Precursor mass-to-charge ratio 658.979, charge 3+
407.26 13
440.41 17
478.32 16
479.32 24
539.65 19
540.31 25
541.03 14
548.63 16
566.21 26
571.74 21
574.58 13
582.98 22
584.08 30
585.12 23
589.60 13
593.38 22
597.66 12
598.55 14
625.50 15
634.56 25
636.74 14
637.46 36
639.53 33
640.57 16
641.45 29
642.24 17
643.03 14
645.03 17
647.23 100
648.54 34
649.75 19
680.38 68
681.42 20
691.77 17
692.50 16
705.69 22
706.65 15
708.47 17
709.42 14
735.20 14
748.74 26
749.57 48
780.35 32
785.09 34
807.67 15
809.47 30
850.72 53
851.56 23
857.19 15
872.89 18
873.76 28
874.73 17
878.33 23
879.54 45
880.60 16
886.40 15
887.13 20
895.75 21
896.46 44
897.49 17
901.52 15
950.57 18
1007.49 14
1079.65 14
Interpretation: MIHDLVAVAESESDAMTR
Assignment confidence: almost certain
Modified residues: none
Share of listed intensity explained: 43%
Neutral mass: 1973.915 Da
Matched peaks:
407.26 13 y3
440.41 17 b8++
478.32 16 y4
479.32 24 b4-H2O
539.65 19 unknown
540.31 25 unknown
541.03 14 unknown
548.63 16 unknown
566.21 26 unknown
571.74 21 unknown
574.58 13 unknown
582.98 22 unknown
584.08 30 b11++
585.12 23 unknown
589.60 13 unknown
593.38 22 y5
597.66 12 unknown
598.55 14 y11++
625.50 15 unknown
634.56 25 unknown
636.74 14 unknown
637.46 36 unknown
639.53 33 b12-H2O++
640.57 16 unknown
641.45 29 unknown
642.24 17 unknown
643.03 14 unknown
645.03 17 unknown
647.23 100 unknown
648.54 34 b12++
649.75 19 unknown
680.38 68 y6
681.42 20 y6 M+1
691.77 17 unknown
692.50 16 unknown
705.69 22 unknown
706.65 15 unknown
708.47 17 unknown
709.42 14 unknown
735.20 14 unknown
748.74 26 unknown
749.57 48 b14++
780.35 32 b7
785.09 34 b15++
807.67 15 unknown
809.47 30 y7
850.72 53 b16++
851.56 23 unknown
857.19 15 unknown
872.89 18 unknown
873.76 28 unknown
874.73 17 unknown
878.33 23 unknown
879.54 45 b8
880.60 16 b8 M+1
886.40 15 unknown
887.13 20 unknown
895.75 21 unknown
896.46 44 y8
897.49 17 y8 M+1
901.52 15 unknown
950.57 18 b9
1007.49 14 unknown
1079.65 14 b10

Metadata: Recorded for this sample: run type: fraction series; organism: Methanosaeta and Candidatus Velamenicoccus archaeovorus (enrichment culture); material: cells; medium: methanogenic medium with limonene as carbon source; fraction: gel slice 10. Digestion: trypsin. The spectra come from LTQ Orbitrap Velos, and fragmentation was by CID. Fragment m/z values are accurate only to about 0.5.